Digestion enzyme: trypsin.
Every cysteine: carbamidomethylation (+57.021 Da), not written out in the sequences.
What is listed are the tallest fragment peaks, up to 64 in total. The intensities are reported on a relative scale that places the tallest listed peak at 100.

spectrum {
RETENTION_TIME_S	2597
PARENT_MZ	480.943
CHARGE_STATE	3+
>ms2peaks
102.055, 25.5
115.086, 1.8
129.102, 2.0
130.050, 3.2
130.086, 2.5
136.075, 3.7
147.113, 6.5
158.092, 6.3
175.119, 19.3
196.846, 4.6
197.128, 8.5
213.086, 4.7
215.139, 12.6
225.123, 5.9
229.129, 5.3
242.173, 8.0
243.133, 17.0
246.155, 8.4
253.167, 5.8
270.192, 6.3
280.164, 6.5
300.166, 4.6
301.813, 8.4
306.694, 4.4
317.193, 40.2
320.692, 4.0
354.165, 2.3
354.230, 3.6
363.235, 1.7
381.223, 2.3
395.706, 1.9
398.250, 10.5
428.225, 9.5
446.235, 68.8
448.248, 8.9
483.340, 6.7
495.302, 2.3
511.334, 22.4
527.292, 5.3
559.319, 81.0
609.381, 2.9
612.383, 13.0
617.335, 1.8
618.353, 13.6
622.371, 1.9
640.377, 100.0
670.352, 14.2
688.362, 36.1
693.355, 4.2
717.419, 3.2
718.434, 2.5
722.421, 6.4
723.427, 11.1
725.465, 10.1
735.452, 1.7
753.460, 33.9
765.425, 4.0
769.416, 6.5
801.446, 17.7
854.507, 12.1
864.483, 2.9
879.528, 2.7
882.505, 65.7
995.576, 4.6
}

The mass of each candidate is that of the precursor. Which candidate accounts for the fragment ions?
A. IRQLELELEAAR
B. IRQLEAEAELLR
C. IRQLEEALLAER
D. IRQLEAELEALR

IRQLELELEAAR (A). Series b and y, matched ions: 15 for A, 7 for B, 8 for C and 7 for D.

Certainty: 0.99
Ions assigned:
m/z 175.12: y1
m/z 246.16: y2
m/z 317.19: y3
m/z 446.24: y4
m/z 559.32: y5
m/z 280.16: y5^2+
m/z 688.36: y6
m/z 801.45: y7
m/z 270.19: b2
m/z 398.25: b3
m/z 511.33: b4
m/z 640.38: b5
m/z 320.69: b5^2+
m/z 753.46: b6
m/z 882.51: b7
m/z 158.09: y1-NH3
m/z 229.13: y2-NH3
m/z 300.17: y3-NH3
m/z 428.23: y4-H2O
m/z 670.35: y6-H2O
m/z 253.17: b2-NH3
m/z 381.22: b3-NH3
m/z 622.37: b5-H2O
m/z 735.45: b6-H2O
m/z 483.34: a4
m/z 612.38: a5
m/z 725.47: a6
m/z 854.51: a7
m/z 215.14: int(LE-CO)
m/z 225.12: int(LE-H2O)
m/z 243.13: int(LE)
m/z 527.29: int(RQLE)
m/z 102.06: imm E